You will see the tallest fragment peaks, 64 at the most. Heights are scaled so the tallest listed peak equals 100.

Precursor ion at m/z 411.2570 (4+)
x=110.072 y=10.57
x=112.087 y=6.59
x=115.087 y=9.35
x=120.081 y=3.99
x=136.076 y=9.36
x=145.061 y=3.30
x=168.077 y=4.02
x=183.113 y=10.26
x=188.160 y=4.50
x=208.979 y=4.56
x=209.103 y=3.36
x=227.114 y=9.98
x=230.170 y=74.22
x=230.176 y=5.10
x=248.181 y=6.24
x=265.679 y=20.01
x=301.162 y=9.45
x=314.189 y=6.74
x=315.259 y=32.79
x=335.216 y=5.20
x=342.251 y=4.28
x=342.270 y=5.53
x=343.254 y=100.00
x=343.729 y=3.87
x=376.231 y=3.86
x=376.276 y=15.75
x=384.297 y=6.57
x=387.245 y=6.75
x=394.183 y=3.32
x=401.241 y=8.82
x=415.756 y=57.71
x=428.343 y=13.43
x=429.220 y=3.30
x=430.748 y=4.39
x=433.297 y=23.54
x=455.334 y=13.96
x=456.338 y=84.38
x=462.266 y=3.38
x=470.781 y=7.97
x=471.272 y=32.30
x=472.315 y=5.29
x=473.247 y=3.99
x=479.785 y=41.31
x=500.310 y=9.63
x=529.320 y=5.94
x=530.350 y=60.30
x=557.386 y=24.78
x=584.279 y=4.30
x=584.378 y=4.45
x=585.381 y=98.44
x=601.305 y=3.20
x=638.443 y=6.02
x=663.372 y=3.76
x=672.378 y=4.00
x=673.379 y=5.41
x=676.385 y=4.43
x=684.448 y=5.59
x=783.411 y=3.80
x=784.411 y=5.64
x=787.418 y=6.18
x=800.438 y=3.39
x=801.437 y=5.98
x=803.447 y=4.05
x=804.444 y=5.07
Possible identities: {"(+229.16)-LLEVQGSRPGK(+229.16)": "99%"}
Elemental formula: C67[13C]8H130N18[15N]2O20
Intensity explained: 76%
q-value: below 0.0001
Source protein: Serine/threonine-protein phosphatase PP1-alpha catalytic subunit (PPP1CA, P62136)
Residues: 16-26
Taxon: Homo sapiens
Neutral mass: 1640.999 Da
Residues whose order the peaks leave open: none
Ions assigned:
112.087: imm R-NH3
145.061: internal GS
230.170: intact tag
265.679: y3++
301.162: internal GSR
315.259: a1
335.216: y4-NH3++
343.254: b1
343.729: y4++
376.276: y1
387.245: y5++
415.756: y6++
428.343: a2
429.220: internal QGSR
433.297: y2
456.338: b2
470.781: y7-H2O++
471.272: y7-NH3++
479.785: y7++
529.320: y8++
530.350: y3
557.386: a3
585.381: b3
684.448: b4

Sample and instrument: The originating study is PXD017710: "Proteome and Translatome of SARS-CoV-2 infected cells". The sample under study is from Homo sapiens. Recorded for this sample: run type: fraction series; material: cells; fraction: 6. Protein digestion was performed with trypsin. Acquired on Q Exactive HF with HCD.